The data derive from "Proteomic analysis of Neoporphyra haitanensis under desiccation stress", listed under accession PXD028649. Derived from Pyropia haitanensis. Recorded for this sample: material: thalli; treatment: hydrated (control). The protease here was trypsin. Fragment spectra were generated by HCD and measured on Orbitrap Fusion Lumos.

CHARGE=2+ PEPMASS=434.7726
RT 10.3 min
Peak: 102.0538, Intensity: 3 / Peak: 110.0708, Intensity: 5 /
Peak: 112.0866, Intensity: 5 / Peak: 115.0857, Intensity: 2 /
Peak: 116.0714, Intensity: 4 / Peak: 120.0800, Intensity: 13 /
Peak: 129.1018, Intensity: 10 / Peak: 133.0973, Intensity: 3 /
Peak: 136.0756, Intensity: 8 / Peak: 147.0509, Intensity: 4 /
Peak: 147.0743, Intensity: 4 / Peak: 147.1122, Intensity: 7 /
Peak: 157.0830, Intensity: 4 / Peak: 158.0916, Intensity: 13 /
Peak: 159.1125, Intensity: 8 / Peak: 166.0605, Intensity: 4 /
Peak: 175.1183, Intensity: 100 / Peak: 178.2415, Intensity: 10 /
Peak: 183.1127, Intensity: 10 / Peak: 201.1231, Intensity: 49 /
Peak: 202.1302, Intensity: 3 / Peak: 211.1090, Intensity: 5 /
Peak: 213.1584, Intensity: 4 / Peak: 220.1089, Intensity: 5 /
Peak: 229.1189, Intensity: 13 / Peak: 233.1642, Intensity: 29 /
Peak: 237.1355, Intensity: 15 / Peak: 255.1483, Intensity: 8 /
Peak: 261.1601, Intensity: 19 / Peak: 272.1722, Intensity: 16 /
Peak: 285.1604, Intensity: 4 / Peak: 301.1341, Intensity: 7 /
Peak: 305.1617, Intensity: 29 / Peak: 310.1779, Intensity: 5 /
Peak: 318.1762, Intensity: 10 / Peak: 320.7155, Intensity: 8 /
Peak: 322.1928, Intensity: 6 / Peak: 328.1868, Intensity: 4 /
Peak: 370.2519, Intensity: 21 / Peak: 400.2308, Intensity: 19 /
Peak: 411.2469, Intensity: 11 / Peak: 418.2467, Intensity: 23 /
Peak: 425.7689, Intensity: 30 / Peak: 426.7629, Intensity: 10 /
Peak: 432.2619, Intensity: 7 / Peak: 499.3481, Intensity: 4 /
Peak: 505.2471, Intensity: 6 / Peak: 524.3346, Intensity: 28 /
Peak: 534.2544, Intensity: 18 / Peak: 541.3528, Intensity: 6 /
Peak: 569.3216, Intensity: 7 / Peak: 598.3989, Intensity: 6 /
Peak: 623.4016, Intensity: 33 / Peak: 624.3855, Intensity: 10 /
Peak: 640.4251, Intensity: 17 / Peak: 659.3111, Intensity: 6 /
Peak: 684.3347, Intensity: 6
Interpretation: EVVLRPR, strong, 95%
Modified residues: none; Elemental formula: C38H69N13O10; Precursor mass error: +1.9 ppm; Cleavages seen: 5 of 6; From protein: Uncharacterized protein (I4F81_000062, A0ACC3BHT7); Residues: 319-325
Peak assignments: a1 102.0538, Imm-R-NH3 112.0866, y1-NH3 158.0916, y1 175.1183, a2 201.1231, b2-H2O 211.1090, int(VL) 213.1584, b2 229.1189, y2-NH3 255.1483, y2 272.1722, b3-H2O 310.1779, y5 2+ 320.7155, b3 328.1868, y6 2+ 370.2519, y3-NH3 411.2469, precursor-H2O 2+ 425.7689, y4-NH3 524.3346, y4 541.3528, y5-NH3 623.4016, y5 640.4251